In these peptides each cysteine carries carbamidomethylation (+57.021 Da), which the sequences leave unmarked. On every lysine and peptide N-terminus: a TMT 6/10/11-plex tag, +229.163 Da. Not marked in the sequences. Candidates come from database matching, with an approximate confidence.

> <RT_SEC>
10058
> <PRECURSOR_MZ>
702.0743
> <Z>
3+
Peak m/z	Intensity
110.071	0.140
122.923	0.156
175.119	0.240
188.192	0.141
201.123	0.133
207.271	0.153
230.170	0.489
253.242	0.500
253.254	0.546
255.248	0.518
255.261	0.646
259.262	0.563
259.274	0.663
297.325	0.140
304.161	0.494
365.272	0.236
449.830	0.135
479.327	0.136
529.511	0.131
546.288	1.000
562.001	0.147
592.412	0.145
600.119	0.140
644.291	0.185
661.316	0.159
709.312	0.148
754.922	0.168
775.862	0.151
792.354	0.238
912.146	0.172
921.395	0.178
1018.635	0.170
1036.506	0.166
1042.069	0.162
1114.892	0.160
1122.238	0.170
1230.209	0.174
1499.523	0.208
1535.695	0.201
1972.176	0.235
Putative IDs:
#1 KGILSLLEMN(deam)LEER	99%
Modified residues: deamidation on N10 | Chemical formula: C87[13C]8H164N20[15N]2O28S | Calculated mass: 2103.2015 Da | Precursor error: -0.2 ppm | Bonds covered: 7 of 13 | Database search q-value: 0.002 | Species: Mytilus galloprovincialis | Measured neutral mass: 2103.201 Da | Order not shown by the fragments: K1-S5, L11-E12
Peak identities: y1 175.119 | y2 304.161 | y4 546.288 | y5 661.316 | y6 792.354 | y7 921.395 | b5^2 479.327 | b7^2 592.412 | y5-17 644.291 | intact tag 230.170

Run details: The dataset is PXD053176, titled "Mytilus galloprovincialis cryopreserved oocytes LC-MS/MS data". The origin of the sample is Mytilus galloprovincialis. The sample: material: oocytes; multiplexed conditions: seawater control, DMSO 1.5 M, ethylene glycol 1.5 M, each cryoprotectant with flash freezing or monitored slow freezing; fraction: 6. Proteins were subjected to digestion with trypsin. The data come from LTQ Orbitrap Elite.